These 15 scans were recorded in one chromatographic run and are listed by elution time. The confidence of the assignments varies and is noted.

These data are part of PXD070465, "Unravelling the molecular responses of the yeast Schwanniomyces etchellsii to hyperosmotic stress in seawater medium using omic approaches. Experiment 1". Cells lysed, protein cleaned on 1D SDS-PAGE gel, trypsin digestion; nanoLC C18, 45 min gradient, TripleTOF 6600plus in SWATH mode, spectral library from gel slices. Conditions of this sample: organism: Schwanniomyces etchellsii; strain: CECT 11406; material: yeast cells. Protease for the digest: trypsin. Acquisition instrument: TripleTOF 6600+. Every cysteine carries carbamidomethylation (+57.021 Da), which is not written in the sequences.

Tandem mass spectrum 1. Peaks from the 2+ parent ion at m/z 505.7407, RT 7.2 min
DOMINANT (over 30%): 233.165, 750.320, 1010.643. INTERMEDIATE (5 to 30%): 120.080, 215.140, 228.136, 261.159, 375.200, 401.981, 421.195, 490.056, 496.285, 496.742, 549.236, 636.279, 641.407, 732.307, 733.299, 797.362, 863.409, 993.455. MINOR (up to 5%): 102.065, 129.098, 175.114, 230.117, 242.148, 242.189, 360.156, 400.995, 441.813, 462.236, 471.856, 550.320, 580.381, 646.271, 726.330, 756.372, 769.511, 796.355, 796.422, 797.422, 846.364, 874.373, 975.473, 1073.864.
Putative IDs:
1. FLNSGAGGCK (0.90)
Elemental formula: C42H67N13O14S
Bond coverage: 4 of 9
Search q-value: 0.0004
Observed mass: 1009.467 Da
Residues whose order the peaks leave open: G5-K10
Annotated peaks: 120.080 (immonium F), 228.136 (internal-LN), 233.165 (a2), 261.159 (b2), 375.200 (b3), 462.236 (b4), 496.742 (precursor-H2O++), 549.236 (y6), 636.279 (y7), 732.307 (y8-H2O), 733.299 (y8-NH3), 750.320 (y8), 846.364 (b9-H2O), 863.409 (y9)

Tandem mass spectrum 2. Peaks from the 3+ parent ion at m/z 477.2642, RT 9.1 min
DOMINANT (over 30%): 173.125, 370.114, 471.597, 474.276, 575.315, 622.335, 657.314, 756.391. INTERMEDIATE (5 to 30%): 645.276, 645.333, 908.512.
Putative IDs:
1. KDALDNVVTGNKR (0.90)
Elemental formula: C59H104N20O21
Bond coverage: 4 of 12
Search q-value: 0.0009
Observed mass: 1428.771 Da
Residues whose order the peaks leave open: K1-N6, G10-R13
Annotated peaks: 471.597 (precursor-NH3+++), 474.276 (y4), 575.315 (y5), 657.314 (b6), 756.391 (b7)

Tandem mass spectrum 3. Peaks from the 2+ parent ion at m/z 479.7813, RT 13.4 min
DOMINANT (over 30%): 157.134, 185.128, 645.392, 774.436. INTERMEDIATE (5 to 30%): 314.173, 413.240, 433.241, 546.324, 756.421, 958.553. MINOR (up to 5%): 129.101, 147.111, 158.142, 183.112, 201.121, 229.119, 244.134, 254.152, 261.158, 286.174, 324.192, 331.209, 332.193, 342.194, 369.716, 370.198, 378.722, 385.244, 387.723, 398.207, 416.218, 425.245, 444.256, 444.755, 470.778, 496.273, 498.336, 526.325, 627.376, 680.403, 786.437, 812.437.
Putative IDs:
1. AIEVLTANK (0.99)
Elemental formula: C42H75N11O14
Bond coverage: 8 of 8
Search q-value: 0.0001
Observed mass: 957.548 Da
Residues whose order the peaks leave open: none
Annotated peaks: 129.101 (y1-H2O), 147.111 (y1), 157.134 (a2), 185.128 (b2), 201.121 (internal-EV-CO), 229.119 (internal-EV), 261.158 (y2), 286.174 (a3), 314.173 (b3), 332.193 (y3), 378.722 (y7-H2O++), 385.244 (a4), 387.723 (y7++), 413.240 (b4), 416.218 (y4-NH3), 433.241 (y4), 444.256 (y8++), 470.778 (precursor-H2O++), 526.325 (b5), 546.324 (y5), 627.376 (b6), 645.392 (y6), 680.403 (b7-H2O), 756.421 (y7-H2O), 774.436 (y7), 812.437 (b8), 958.553 (precursor)

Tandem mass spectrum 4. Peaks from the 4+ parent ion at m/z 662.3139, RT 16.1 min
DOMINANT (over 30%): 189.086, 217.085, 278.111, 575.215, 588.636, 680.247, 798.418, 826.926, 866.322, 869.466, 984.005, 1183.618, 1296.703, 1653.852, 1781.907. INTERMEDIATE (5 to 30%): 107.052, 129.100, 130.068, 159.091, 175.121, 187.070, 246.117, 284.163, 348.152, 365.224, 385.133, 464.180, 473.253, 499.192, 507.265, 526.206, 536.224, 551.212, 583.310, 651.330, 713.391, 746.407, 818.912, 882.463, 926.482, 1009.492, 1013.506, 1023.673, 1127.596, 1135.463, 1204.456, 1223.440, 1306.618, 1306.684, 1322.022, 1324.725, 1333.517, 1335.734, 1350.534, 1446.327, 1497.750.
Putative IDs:
1. SEGENYWQGGNQLGISGSHKDQVR (0.90)
Elemental formula: C111H168N36O40
Bond coverage: 11 of 23
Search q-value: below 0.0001
Observed mass: 2645.226 Da
Residues whose order the peaks leave open: S1-E2, G3-Y6, G10-Q12, G14-I15, S18-V23
Annotated peaks: 159.091 (immonium W), 175.121 (y1), 187.070 (internal-EG), 189.086 (a2), 217.085 (b2), 385.133 (b4-H2O), 464.180 (internal-GENY), 507.265 (y9++), 583.310 (y11-H2O++), 680.247 (b6), 798.418 (y15++), 826.926 (y16++), 866.322 (b7), 869.466 (y7), 926.482 (y8), 984.005 (y18++), 1013.506 (y9), 1183.618 (y11), 1204.456 (b11-H2O), 1296.703 (y12), 1333.517 (b12-NH3), 1350.534 (b12)

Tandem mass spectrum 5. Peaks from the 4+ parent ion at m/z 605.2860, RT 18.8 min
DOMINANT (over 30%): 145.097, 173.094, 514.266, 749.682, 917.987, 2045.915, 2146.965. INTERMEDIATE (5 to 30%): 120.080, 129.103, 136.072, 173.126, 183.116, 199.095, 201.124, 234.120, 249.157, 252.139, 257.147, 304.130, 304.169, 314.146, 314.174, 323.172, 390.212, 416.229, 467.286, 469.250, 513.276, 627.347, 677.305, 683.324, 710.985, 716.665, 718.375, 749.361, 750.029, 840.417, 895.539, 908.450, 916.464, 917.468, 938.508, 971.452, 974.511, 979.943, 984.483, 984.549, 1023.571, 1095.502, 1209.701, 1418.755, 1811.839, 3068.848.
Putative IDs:
1. TAVTSFNSNHGSYDQFRPSFR (0.90)
Elemental formula: C106H152N32O34
Bond coverage: 6 of 20
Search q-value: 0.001
Observed mass: 2417.115 Da
Residues whose order the peaks leave open: T1-A2, N7-D14, Q15-R21
Annotated peaks: 120.080 (immonium F), 145.097 (a2), 173.094 (b2), 323.172 (y5-NH3++), 469.250 (y7++), 749.361 (y19+++), 971.452 (y16-NH3++), 979.943 (y16++), 1811.839 (y15), 2045.915 (y17), 2146.965 (y18)

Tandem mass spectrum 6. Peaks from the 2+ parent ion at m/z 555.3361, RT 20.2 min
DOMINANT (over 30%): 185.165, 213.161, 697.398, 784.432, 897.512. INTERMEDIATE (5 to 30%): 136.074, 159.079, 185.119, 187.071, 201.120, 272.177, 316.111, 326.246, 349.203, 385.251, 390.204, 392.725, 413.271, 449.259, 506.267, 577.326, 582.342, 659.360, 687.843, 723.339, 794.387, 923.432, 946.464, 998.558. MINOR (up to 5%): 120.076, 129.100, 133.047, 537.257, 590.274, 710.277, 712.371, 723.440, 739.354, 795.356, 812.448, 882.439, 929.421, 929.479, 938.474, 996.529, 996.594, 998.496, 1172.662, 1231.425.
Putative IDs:
1. LVISPSQIPR (0.99)
Elemental formula: C50H88N14O14
Bond coverage: 5 of 9
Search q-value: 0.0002
Observed mass: 1108.658 Da
Residues whose order the peaks leave open: P5-Q7, I8-R10
Annotated peaks: 185.165 (a2), 213.161 (b2), 326.246 (b3), 349.203 (y6++), 385.251 (y3), 392.725 (y7++), 413.271 (b4), 449.259 (y8++), 582.342 (y5-H2O), 697.398 (y6), 784.432 (y7), 897.512 (y8), 996.594 (y9)

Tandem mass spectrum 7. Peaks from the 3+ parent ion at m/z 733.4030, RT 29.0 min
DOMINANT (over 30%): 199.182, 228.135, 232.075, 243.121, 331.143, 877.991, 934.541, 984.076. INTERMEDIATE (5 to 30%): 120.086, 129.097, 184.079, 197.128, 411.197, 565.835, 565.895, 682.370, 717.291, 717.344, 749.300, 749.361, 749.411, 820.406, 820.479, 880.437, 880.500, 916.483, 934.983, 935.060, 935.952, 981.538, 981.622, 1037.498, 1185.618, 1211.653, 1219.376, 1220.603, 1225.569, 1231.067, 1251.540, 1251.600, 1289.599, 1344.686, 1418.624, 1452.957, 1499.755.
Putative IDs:
1. ACVIDTNGIILGLSERPITR (0.60)
Observed mass: 2197.187 Da
Annotated peaks: 232.075 (b2), 331.143 (b3), 820.479 (y15++), 877.991 (y16++), 934.541 (y17++), 984.076 (y18++)

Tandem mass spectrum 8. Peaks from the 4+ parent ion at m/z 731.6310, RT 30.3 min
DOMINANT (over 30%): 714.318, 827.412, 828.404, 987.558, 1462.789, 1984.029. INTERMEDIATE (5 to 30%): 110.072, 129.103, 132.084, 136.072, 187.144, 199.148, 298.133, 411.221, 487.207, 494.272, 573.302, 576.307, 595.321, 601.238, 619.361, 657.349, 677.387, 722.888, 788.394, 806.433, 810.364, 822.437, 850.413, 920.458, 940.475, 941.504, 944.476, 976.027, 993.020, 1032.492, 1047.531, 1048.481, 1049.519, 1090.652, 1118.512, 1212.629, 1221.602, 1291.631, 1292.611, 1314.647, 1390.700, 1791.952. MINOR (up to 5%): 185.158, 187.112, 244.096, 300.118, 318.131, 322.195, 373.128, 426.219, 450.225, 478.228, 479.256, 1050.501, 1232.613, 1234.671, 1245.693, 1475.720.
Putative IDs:
1. NSFHDILIPPVNSVVEIENESSDKIK (0.90)
Elemental formula: C129H207N33O44
Bond coverage: 10 of 25
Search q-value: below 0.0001
Observed mass: 2922.495 Da
Residues whose order the peaks leave open: N1-D5, P9-V14, E16-I17, S21-K26
Annotated peaks: 110.072 (immonium H), 129.103 (y1-H2O), 601.238 (b5), 677.387 (y6), 714.318 (b6), 806.433 (y7), 810.364 (b7-NH3), 827.412 (b7), 920.458 (y8), 940.475 (b8), 1032.492 (y9-NH3), 1049.519 (y9), 1291.631 (y11), 1390.700 (y12), 1984.029 (y18)

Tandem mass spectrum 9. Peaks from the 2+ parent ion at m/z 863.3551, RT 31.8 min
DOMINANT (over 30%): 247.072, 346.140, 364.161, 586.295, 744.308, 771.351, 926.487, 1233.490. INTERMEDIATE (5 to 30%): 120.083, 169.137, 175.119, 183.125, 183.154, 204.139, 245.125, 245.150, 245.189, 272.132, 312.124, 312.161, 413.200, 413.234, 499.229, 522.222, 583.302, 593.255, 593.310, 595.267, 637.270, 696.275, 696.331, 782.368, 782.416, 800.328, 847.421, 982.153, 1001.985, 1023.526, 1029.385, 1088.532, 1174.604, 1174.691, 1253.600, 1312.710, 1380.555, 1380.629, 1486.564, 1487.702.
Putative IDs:
1. VDMFGFNDYSWCGK (0.90)
Elemental formula: C78H104N18O23S2
Bond coverage: 5 of 13
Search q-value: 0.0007
Observed mass: 1724.696 Da
Residues whose order the peaks leave open: V1-M3, G5-D8, S10-W11, C12-K14
Annotated peaks: 346.140 (b3), 364.161 (y3), 637.270 (y5), 800.328 (y6), 1233.490 (y10), 1380.555 (y11)

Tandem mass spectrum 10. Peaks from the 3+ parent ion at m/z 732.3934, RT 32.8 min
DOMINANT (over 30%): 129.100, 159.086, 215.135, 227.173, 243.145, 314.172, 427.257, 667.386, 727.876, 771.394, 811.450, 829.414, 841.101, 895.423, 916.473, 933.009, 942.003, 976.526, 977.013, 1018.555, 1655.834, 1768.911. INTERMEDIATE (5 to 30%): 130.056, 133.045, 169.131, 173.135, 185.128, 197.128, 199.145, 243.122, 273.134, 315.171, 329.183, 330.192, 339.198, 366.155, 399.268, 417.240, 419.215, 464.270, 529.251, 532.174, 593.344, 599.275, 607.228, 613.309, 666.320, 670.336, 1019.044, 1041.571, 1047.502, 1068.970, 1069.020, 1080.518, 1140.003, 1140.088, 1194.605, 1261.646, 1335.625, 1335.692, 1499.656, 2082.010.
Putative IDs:
1. IEAILNSENPEEALRELVR (0.90)
Elemental formula: C94H159N27O33
Bond coverage: 6 of 18
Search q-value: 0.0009
Observed mass: 2194.158 Da
Residues whose order the peaks leave open: I1-E2, E8-R19
Annotated peaks: 215.135 (a2), 314.172 (b3), 427.257 (b4), 727.876 (y12++), 771.394 (y13++), 933.009 (y16-NH3++), 977.013 (y17++), 1655.834 (y14), 1768.911 (y15)

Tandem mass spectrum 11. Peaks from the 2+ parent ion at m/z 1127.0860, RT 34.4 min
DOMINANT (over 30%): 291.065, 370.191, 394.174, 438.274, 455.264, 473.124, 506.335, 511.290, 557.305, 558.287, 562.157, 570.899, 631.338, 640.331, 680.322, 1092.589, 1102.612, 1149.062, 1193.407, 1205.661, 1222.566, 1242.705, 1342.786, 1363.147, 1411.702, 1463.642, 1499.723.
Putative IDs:
1. SVANTPVDTYLKDDIDFVLK (0.60)
Observed mass: 2252.157 Da
Annotated peaks: 506.335 (y4), 1092.589 (y9), 1205.661 (y10)

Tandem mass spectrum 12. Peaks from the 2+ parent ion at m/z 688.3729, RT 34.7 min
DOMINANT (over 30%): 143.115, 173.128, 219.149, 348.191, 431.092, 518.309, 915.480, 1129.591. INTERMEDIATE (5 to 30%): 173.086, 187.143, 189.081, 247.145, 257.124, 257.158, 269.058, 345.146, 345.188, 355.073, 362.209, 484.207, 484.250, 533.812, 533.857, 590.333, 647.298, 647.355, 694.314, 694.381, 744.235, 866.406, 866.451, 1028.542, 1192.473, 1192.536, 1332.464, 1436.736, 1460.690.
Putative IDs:
1. FVTIFYSPFVR (0.90)
Elemental formula: C70H98N14O15
Bond coverage: 4 of 10
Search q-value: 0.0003
Observed mass: 1374.731 Da
Residues whose order the peaks leave open: F1-V2, F5-S7, P8-R11
Annotated peaks: 219.149 (a2), 247.145 (b2), 257.158 (y2-NH3), 348.191 (b3), 362.209 (internal-TIF), 518.309 (y4), 590.333 (b5-H2O), 915.480 (y7), 1028.542 (y8), 1129.591 (y9)

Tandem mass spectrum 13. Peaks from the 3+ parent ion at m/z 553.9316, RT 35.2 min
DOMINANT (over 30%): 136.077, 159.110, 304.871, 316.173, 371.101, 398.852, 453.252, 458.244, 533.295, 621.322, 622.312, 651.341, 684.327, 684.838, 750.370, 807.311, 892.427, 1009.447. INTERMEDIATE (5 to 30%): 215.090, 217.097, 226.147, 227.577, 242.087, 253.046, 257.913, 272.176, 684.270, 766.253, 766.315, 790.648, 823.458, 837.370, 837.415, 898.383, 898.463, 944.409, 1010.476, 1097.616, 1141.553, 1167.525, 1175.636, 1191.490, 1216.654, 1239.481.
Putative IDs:
1. FSVFGLGDSEYWPR (0.90)
Elemental formula: C79H106N18O22
Bond coverage: 6 of 13
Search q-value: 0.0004
Observed mass: 1658.773 Da
Residues whose order the peaks leave open: F1-L6, G7-D8, P13-R14
Annotated peaks: 136.077 (immonium Y), 217.097 (b2-H2O), 272.176 (y2), 316.173 (b3-H2O), 458.244 (y3), 621.322 (y4), 651.341 (b6), 750.370 (y5), 837.415 (y6), 892.427 (b9-H2O), 1009.447 (y8)

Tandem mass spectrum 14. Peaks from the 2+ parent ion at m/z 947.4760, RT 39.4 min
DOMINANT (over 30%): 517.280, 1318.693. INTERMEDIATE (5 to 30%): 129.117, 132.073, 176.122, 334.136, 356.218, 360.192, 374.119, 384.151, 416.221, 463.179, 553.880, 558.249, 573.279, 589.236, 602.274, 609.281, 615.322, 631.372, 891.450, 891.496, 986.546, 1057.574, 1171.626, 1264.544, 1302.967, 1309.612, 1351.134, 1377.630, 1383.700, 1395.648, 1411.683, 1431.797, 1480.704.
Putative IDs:
1. EADFLFNAIENIPCIK (0.90)
Elemental formula: C86H132N20O26S
Bond coverage: 6 of 15
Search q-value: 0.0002
Observed mass: 1892.937 Da
Residues whose order the peaks leave open: E1-F4, I9-I12, P13-K16
Annotated peaks: 463.179 (b4), 517.280 (y4), 558.249 (b5-H2O), 986.546 (y8), 1057.574 (y9), 1171.626 (y10), 1318.693 (y11), 1431.797 (y12)

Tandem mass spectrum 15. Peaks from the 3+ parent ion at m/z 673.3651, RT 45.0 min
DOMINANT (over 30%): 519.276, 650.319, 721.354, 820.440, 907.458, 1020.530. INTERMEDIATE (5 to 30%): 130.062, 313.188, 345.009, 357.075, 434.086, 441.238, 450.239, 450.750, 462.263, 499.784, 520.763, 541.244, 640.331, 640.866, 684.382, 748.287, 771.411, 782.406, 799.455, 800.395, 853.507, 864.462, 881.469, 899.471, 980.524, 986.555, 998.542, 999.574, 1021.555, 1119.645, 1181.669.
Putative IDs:
1. QALSEIGTVVISVAMGDLSK (0.90)
Elemental formula: C87H152N22O30S
Bond coverage: 8 of 19
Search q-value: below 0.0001
Observed mass: 2017.073 Da
Residues whose order the peaks leave open: Q1-L3, S4-V9, S12-V13, D17-K20
Annotated peaks: 313.188 (b3), 462.263 (y4), 519.276 (y5), 650.319 (y6), 721.354 (y7), 782.406 (b8-H2O), 881.469 (b9-H2O), 899.471 (b9), 907.458 (y9), 980.524 (b10-H2O), 998.542 (b10), 1020.530 (y10)